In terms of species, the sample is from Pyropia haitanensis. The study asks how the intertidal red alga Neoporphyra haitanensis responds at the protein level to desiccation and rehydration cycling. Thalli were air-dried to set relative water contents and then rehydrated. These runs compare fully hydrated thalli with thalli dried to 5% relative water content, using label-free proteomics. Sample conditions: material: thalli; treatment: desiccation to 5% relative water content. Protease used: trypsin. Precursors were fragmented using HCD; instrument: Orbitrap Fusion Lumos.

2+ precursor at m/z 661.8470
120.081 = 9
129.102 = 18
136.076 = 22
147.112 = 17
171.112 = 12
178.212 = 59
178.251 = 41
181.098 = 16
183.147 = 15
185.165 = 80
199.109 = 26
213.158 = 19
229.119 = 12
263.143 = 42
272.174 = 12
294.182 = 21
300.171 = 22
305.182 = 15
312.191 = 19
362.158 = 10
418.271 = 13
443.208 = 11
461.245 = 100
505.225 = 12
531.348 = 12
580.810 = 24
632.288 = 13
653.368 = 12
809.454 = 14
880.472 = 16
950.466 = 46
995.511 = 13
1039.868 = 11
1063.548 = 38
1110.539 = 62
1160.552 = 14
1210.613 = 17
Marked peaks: 129.102: y1-H2O; 136.076: Imm-Y; 147.112: y1; 185.165: a2; 213.158: b2; 305.182: y3; 418.271: y4; 443.208: b4; 531.348: y5; 809.454: y7; 880.472: y8; 995.511: y9; 1110.539: y10
Shortlist:
1) LVDDAYDILASK, 0.99
Modifications: none
Elemental formula: C59H95N13O21
Intensity explained: 34%
Bonds covered: 8 of 11
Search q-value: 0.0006
Source protein: Uncharacterized protein (I4F81_002629, A0ACC3BR98)
Position in protein: 246-257
Neutral mass: 1321.679 Da